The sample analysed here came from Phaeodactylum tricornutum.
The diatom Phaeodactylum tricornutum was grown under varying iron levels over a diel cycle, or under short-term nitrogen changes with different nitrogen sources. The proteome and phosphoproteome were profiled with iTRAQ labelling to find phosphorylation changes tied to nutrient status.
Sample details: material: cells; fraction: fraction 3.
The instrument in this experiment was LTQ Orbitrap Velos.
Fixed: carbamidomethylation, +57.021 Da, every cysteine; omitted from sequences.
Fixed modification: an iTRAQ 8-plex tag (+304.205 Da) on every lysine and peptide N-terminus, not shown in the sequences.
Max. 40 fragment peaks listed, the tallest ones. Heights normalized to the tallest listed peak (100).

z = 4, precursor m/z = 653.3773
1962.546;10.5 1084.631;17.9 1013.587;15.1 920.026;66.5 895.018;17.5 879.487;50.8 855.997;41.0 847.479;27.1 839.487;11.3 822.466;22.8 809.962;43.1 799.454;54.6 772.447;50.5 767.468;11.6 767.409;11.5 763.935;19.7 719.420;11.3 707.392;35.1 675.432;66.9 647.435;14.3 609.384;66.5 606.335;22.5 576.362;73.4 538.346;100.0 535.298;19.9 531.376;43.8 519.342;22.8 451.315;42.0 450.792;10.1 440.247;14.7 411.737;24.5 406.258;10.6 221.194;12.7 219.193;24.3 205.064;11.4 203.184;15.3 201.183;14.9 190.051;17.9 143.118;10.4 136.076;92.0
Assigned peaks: 538.346 is y2 | 136.076 is imm. Y | 576.362 is b3 | 675.432 is b4 | 609.384 is y3 | 920.026 is b16^2+ | 799.454 is b14^2+ | 879.487 is b6 | 772.447 is y4 | 809.962 is y13^2+ | 451.315 is y1 | 855.997 is b15^2+ | 707.392 is b12^2+ | 519.342 is b2 | 822.466 is b5 | 763.935 is b13^2+ | 1084.631 is y7 | 895.018 is y15^2+ | 1013.587 is y6 | 647.435 is a4 | 205.064 is internal M[Oxidation]G | 406.258 is b1
Peptide candidates:
#1 TIGVM[Oxidation]GIGGLGHLALQYASK, high
PTMs: oxidation on M5
Molecular formula: C103[13C]14H196N30[15N]2O32S
Bond coverage: 15 of 19
Measured neutral mass: 2609.480 Da
Residues whose order the peaks leave open: G8-H12